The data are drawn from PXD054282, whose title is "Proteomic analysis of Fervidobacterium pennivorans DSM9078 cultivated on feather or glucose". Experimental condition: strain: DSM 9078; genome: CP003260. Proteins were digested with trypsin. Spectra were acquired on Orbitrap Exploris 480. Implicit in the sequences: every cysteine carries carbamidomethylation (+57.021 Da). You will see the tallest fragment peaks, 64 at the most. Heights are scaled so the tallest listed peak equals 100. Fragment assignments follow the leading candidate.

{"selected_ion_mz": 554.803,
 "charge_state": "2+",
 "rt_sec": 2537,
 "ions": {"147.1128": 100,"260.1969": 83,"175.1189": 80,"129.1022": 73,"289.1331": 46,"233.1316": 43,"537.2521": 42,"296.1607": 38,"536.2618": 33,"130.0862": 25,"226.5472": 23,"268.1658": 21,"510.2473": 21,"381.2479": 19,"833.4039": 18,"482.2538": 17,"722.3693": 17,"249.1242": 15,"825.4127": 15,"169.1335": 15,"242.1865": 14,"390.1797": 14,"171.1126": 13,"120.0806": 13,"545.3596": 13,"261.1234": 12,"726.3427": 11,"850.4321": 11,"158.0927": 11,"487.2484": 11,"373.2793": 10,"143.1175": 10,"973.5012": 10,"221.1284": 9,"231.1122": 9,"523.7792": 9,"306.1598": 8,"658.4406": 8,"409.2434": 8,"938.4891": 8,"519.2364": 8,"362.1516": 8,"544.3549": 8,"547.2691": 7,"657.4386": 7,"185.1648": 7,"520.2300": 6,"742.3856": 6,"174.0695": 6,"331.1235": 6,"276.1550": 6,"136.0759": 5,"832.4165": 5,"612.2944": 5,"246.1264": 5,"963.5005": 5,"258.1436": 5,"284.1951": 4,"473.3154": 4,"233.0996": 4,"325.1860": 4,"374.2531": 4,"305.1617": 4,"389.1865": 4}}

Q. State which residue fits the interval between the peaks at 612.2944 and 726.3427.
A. Delta = 114.0483; match: asparagine (N) (residue mass 114.0429).

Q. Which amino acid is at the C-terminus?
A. Lysine, i.e. K.

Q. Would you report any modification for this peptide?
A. Modifications to report: none.

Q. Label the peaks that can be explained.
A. y1 147.11, y6 612.29, y7 726.34, y8 825.41, y9 938.49, b2 171.11, b3 284.20, y1-H2O 129.10, y1-NH3 130.09, a2 143.12, immonium F 120.08

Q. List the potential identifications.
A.
1) VAIVNSSSFGK (prob. 99%)